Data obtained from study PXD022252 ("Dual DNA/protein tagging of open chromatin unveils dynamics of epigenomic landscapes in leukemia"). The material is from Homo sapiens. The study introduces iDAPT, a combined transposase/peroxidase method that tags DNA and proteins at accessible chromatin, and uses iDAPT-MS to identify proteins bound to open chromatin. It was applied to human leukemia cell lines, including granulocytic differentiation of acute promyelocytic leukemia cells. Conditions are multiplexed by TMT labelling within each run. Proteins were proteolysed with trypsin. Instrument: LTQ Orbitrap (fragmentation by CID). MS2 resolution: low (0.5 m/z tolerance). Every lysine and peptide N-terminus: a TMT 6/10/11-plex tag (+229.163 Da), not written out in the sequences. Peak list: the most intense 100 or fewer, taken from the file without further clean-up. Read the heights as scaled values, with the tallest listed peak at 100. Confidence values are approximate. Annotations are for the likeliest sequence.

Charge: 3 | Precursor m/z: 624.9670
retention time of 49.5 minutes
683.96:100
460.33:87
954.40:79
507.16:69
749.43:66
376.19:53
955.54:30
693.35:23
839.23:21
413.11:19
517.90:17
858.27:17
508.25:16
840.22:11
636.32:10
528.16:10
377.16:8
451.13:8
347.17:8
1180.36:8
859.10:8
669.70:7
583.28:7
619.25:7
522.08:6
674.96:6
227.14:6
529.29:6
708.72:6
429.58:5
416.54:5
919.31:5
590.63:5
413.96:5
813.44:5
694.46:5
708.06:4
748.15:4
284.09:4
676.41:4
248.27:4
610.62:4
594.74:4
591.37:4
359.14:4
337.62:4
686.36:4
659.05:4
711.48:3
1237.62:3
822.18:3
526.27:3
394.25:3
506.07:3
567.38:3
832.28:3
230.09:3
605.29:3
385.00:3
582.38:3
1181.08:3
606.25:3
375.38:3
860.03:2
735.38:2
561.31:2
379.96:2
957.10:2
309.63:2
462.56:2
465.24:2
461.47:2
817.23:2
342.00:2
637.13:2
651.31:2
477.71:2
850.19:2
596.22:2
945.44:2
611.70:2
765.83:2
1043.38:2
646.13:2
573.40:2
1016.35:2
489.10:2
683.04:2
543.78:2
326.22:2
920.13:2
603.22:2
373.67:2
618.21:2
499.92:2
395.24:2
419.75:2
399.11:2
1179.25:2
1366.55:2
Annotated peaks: {"376.19": "y1", "507.16": "y2", "636.32": "y3", "693.35": "y4", "919.31": "y6", "460.33": "y6 2+", "517.90": "y7 2+", "583.28": "y8 2+", "522.08": "b2", "839.23": "b4", "954.40": "b5", "477.71": "b5 2+", "526.27": "b6 2+", "1180.36": "b7", "1237.62": "b8", "1366.55": "b9", "683.96": "b9 2+", "749.43": "b10 2+", "451.13": "y6-H2O 2+", "377.16": "y1 iso1", "508.25": "y2 iso1", "637.13": "y3 iso1", "694.46": "y4 iso1", "840.22": "b4 iso1", "920.13": "y6 iso1", "955.54": "b5 iso1"}
Proposed sequence: EYWMDPEGEMK
Match probability: 99%
Runners-up: none in contention
Elemental formula: C78[13C]8H127N15[15N]2O25S2
Calculated mass: 1871.8840 Da
Precursor mass error: -2.6 ppm
Backbone bonds with an ion: 9 of 10
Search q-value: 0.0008
Protein's organism: Homo sapiens